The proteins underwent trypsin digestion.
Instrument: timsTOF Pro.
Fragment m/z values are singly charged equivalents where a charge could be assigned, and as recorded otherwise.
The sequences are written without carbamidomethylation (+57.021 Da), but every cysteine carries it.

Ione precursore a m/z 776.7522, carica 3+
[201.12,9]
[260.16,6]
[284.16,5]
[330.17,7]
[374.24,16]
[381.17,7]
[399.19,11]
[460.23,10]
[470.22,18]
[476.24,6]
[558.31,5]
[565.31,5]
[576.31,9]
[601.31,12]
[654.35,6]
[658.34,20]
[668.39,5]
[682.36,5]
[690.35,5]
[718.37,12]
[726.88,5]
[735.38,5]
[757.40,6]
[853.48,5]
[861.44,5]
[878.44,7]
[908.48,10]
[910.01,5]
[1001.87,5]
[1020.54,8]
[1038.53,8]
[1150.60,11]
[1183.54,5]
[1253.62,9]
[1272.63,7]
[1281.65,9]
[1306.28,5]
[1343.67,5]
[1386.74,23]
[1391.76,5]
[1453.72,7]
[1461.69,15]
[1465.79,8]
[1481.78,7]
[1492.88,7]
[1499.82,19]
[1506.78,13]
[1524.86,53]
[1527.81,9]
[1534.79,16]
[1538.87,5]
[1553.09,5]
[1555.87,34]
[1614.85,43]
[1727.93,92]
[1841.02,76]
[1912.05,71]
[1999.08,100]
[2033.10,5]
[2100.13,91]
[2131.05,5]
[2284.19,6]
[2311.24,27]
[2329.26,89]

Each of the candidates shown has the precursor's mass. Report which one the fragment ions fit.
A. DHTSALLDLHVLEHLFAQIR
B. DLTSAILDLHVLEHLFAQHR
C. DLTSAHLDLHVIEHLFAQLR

Candidate B. The counts of b and y ions that match are 1 for A, 13 for B and 6 for C.

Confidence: 0.99
Fragment matches:
  201.12 a2
  330.17 b3
  399.19 b4-H2O
  470.22 b5-H2O
  601.31 b6
  658.34 y5
  908.48 y7
  1150.60 y9
  1386.74 y11
  1499.82 y12
  1614.85 y13
  1727.93 y14
  1841.02 y15
  1912.05 y16
  1999.08 y17
  2100.13 y18